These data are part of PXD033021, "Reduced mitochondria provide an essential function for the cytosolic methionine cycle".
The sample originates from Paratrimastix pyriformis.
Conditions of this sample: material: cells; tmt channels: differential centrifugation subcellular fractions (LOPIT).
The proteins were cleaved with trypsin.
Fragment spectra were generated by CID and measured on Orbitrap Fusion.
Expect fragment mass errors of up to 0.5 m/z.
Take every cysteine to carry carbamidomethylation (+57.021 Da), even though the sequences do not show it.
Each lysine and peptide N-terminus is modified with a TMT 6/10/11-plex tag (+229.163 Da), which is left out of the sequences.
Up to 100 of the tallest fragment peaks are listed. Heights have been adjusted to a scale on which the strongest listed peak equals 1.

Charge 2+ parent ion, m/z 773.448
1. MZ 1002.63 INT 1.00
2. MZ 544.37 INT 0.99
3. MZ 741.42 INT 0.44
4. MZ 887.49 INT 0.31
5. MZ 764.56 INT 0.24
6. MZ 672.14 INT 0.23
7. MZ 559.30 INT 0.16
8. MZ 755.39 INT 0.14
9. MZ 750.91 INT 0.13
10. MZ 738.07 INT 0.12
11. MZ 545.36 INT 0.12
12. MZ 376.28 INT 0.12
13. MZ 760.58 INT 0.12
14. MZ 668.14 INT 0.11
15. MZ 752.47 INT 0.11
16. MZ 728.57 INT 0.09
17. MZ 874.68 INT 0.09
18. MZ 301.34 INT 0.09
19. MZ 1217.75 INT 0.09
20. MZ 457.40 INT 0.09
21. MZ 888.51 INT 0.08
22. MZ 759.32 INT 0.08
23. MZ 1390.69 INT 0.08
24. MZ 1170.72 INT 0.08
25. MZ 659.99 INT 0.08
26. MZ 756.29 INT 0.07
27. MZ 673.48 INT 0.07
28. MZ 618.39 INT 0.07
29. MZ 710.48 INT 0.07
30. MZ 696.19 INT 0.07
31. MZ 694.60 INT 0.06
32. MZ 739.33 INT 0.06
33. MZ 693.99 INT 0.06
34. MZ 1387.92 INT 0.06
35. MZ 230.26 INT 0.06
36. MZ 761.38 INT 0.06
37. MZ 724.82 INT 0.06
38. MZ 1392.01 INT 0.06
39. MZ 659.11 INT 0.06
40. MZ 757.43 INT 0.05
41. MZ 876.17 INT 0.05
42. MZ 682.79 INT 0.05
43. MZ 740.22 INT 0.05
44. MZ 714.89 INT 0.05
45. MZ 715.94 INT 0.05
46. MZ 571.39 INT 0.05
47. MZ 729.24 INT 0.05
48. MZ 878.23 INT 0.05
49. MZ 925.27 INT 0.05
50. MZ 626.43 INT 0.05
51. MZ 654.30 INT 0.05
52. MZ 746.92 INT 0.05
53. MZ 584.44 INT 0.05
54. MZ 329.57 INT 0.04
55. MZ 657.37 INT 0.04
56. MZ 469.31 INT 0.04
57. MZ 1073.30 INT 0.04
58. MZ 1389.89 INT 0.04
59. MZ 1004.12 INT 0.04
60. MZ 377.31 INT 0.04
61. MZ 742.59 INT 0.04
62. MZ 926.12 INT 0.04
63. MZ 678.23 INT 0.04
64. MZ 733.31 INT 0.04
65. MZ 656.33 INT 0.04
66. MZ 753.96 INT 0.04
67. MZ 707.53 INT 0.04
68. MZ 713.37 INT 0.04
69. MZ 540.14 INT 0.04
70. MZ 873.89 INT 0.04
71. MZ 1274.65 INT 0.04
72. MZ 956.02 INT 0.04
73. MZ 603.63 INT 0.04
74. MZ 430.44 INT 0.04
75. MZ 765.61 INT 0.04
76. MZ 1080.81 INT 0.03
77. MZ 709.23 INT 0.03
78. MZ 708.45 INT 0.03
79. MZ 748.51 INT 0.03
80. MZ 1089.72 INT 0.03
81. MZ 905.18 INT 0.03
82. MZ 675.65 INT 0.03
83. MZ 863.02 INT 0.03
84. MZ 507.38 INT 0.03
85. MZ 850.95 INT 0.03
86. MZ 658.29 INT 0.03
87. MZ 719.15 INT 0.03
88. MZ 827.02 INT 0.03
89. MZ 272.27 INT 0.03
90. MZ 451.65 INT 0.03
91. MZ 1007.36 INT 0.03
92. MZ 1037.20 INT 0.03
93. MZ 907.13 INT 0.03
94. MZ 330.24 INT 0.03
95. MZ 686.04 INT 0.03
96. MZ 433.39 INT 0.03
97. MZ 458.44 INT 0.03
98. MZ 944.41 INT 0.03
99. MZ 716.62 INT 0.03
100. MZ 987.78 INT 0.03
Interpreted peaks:
y1 +K 376.28
y3 +PA 544.37
y6 +SQD 874.68
y9 +TEI 1217.75
b3 +VTE 559.30
b4 +I 672.14
b5 +S 759.32
b6 +Q 887.49
b7 +D 1002.63
b9 +PA 1170.72
b5-H2O 741.42
a1 301.34
parent-H2O 2+ 764.56
y1 isotope 377.31
y3 isotope 545.36
b5-H2O isotope 742.59
b6 isotope 888.51
Matches:
1. VTEISQDPAK, probability 0.99
Chemical formula: C62[13C]8H118N14[15N]2O22
Theoretical neutral mass: 1544.8816 Da
Intensity explained: 50%